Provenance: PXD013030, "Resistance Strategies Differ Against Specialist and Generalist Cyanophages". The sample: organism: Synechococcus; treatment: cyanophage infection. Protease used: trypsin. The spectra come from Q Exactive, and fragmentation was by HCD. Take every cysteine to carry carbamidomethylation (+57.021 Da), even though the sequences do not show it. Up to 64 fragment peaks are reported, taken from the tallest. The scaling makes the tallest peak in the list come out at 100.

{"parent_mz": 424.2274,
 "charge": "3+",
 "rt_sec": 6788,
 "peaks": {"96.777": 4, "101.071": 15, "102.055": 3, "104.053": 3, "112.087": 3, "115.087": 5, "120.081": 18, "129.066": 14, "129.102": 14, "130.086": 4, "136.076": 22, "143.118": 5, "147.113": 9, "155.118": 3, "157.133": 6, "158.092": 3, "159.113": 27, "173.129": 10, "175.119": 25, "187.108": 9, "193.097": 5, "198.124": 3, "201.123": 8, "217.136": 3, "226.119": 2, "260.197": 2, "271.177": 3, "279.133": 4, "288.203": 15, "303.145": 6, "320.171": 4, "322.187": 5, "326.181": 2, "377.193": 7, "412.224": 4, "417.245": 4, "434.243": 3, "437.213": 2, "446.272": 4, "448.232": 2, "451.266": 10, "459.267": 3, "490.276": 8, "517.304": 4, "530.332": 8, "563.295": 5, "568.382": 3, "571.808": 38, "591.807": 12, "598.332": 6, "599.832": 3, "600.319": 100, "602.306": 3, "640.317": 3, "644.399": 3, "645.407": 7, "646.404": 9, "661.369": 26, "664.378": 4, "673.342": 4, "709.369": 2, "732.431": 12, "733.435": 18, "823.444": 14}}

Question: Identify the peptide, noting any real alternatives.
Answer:
* AGYRPQFYIR (0.99)

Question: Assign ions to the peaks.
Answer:
  101.071 a2
  112.087 imm(R-NH3)
  120.081 imm(F)
  129.066 b2
  136.076 imm(Y)
  158.092 y1-NH3
  175.119 y1
  198.124 internal PQ-CO
  226.119 internal PQ
  271.177 y2-NH3
  288.203 y2
  320.171 internal YR
  377.193 internal GYR
  412.224 y6++
  434.243 y3-NH3
  448.232 b4
  451.266 y3
  490.276 y7++
  563.295 y8-NH3++
  571.808 y8++
  591.807 y9-NH3++
  598.332 y4
  600.319 y9++
  673.342 b6
  709.369 y5-NH3
  823.444 y6

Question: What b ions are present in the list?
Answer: b2, b4 and b6.

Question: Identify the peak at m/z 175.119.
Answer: It is y1 at m/z 175.119: the last residue (R), charge 1+.